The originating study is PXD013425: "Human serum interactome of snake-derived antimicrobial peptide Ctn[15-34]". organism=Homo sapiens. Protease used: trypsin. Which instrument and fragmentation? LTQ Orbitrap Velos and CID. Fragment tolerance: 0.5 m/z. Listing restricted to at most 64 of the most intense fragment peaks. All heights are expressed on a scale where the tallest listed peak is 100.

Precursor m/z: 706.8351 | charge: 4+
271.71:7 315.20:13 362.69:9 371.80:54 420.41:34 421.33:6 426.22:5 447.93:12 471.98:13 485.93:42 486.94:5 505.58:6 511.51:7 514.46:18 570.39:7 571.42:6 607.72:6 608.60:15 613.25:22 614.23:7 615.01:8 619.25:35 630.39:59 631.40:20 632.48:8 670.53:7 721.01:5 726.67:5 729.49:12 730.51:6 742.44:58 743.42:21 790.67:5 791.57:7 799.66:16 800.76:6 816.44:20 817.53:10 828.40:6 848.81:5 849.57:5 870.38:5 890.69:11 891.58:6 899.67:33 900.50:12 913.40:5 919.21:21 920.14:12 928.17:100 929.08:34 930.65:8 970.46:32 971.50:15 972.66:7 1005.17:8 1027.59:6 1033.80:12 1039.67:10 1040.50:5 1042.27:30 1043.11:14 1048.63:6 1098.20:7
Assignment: LRYHGDPMPC(cam)PKEDTPNSVWEPAK
Probability correct: 99%
Molecular formula: C124H186N34O38S2
Theoretical neutral mass: 2823.3109 Da
Mass error: +0.2 ppm
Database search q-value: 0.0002
Precursor neutral mass: 2823.311 Da
Residues whose order the peaks leave open: L1-H4, G5-D6, P9-C10, P11-E13, D14-T15, W20-E21, P22-K24
Matched peaks: 315.20 y3+, 371.80 b6++, 420.41 b7++, 426.22 y4-H2O+, 485.93 b8++, 514.46 y9++, 570.39 b4+, 619.25 y16+++, 630.39 y5+, 631.40 y5+ iso1, 729.49 y6+, 730.51 y6+ iso1, 742.44 b6+, 743.42 b6+ iso1, 791.57 b13++, 799.66 y14++, 816.44 y7+, 817.53 y7+ iso1, 899.67 b15++, 919.21 y16-H2O++, 928.17 y16++, 930.65 y8+, 970.46 b8+, 971.50 b8+ iso1, 1005.17 b17++, 1027.59 y9+, 1039.67 b18-H2O++, 1042.27 y18++, 1048.63 b18++, 1098.20 b19++